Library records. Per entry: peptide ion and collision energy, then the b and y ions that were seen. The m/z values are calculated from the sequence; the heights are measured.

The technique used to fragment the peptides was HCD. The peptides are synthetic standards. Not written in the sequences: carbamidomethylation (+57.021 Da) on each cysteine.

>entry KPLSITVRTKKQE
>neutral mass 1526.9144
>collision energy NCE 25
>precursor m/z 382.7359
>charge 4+
#MZ,abundance,annotation
495.291,100.0,y8^2
426.271,30.0,b4
467.280,28.0,y12^3
444.767,20.0,y7^2
595.349,18.0,y10^2
551.833,11.0,y9^2
330.529,7.0,y8^3
651.891,7.0,y11^2
339.239,6.0,b3
539.355,6.0,b5
226.155,5.0,b2
395.233,3.0,y6^2
276.119,2.0,y2
368.224,2.0,y9^3
404.214,1.0,y3

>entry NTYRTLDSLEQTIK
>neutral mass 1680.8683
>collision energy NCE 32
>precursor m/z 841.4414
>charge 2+
#MZ,abundance,annotation
1193.580,100.0,b10
864.421,85.0,b7
1064.537,55.0,b9
147.113,50.0,y1
1422.686,40.0,b12
260.197,35.0,y2
361.245,30.0,y3
818.462,30.0,y7
951.453,30.0,b8
711.847,25.0,b12^2
1321.638,25.0,b11
597.293,20.0,b10^2
1535.770,20.0,b13
489.303,15.0,y4
749.394,15.0,b6
216.098,10.0,b2
535.262,10.0,b4
618.346,10.0,y5
476.230,5.0,b8^2
532.772,5.0,b9^2
661.323,5.0,b11^2
1147.620,5.0,y10

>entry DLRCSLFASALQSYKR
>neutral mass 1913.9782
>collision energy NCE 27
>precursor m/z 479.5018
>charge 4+
#MZ,abundance,annotation
512.283,100.0,y9^2
585.817,92.0,y10^2
476.764,83.0,y8^2
745.366,47.0,b6
632.282,37.0,b5
433.248,22.0,y7^2
681.368,20.0,y5
553.309,17.0,y4
397.730,16.0,y6^2
229.118,14.0,b2
316.645,12.0,b5^2
175.119,10.0,y1
794.452,10.0,y6
373.187,9.0,b6^2
390.880,8.0,y10^3
892.435,8.0,b7
952.521,8.0,y8
446.721,6.0,b7^2
562.963,6.0,y14^3
865.489,6.0,y7
341.188,4.0,y5^2
385.219,4.0,b3
466.277,4.0,y3
318.179,3.0,y8^3
545.250,3.0,b4
303.214,2.0,y2

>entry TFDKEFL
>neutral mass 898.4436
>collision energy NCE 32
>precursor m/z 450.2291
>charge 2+
#MZ,abundance,annotation
132.102,100.0,y1
651.335,93.0,y5
492.245,41.0,b4
249.123,34.0,b2
621.288,34.0,b5
279.170,25.0,y2
798.403,25.0,y6
536.308,20.0,y4
364.150,12.0,b3
768.356,11.0,b6
399.705,5.0,y6^2
408.213,5.0,y3

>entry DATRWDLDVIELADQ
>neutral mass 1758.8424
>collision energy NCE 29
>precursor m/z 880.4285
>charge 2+
#MZ,abundance,annotation
262.103,100.0,y2
1314.632,79.0,b11
1072.506,77.0,b9
147.076,76.0,y1
1185.590,54.0,b10
973.437,49.0,b8
333.140,37.0,y3
1427.717,37.0,b12
1498.754,37.0,b13
536.757,34.0,b9^2
657.820,33.0,b11^2
593.299,29.0,b10^2
446.225,26.0,y4
1613.781,22.0,b14
575.267,15.0,y5
745.326,13.0,b6
858.410,13.0,b7
487.222,10.0,b8^2
187.071,7.0,b2
688.351,7.0,y6
444.220,6.0,b4
630.299,4.0,b5
714.362,3.0,b12^2
749.880,1.0,b13^2
787.396,1.0,y13^2

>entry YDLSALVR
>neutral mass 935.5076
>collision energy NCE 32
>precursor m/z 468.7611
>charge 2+
#MZ,abundance,annotation
545.341,100.0,y5
658.425,96.0,y6
279.098,60.0,b2
773.452,57.0,y7
458.309,37.0,y4
175.119,19.0,y1
387.271,13.0,y3
274.187,7.0,y2
392.182,3.0,b3

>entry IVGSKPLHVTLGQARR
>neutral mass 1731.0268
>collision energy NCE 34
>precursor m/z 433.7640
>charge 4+
#MZ,abundance,annotation
624.370,100.0,y11^2
519.302,20.3,y9^2
175.119,17.2,y1
450.772,10.9,y8^2
507.299,9.4,y14^3
401.238,7.8,y7^2
575.844,7.8,y10^2
416.583,6.2,y11^3
346.537,4.7,y9^3
540.322,4.7,y15^3
760.444,4.7,y14^2
213.160,3.1,b2
459.281,3.1,y12^3
688.418,3.1,y12^2
801.469,3.1,y7
350.714,1.6,y6^2
731.934,1.6,y13^2